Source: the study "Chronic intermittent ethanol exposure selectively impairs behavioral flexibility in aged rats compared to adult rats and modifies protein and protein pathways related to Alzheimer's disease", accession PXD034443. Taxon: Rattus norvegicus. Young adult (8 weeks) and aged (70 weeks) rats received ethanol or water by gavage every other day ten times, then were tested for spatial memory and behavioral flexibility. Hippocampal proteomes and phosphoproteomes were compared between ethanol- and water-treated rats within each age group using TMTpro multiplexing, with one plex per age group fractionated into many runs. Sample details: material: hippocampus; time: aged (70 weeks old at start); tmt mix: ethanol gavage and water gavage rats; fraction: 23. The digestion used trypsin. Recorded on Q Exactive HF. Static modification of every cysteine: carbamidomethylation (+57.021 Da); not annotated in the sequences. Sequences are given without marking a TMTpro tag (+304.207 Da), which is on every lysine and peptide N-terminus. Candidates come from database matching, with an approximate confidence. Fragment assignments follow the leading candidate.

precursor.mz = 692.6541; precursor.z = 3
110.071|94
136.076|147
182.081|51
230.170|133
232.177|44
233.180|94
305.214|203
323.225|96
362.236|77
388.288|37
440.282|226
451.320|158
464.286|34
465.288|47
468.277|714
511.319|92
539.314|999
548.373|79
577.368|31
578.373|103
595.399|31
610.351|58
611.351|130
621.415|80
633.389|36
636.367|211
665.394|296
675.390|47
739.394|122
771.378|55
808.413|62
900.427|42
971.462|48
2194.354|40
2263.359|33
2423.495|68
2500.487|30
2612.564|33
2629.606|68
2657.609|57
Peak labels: b2 at 539.314 | tag ion at 305.214 | y1 at 451.320 | Y immonium at 136.076 | y2 at 611.351 | b4 at 739.394 | a2 at 511.319 | b3 at 610.351 | y3 at 771.378
Candidate peptides:
#1 SFAECAYGDCCK 99%
PTMs: only the fixed ones
Precursor mass error: -0.1 ppm
Protein: ADAM metallopeptidase domain 9 (Adam9, A0ABK0LPS1)
Location: 451-462
Residues the ladder does not order: S1-F2, C5-D9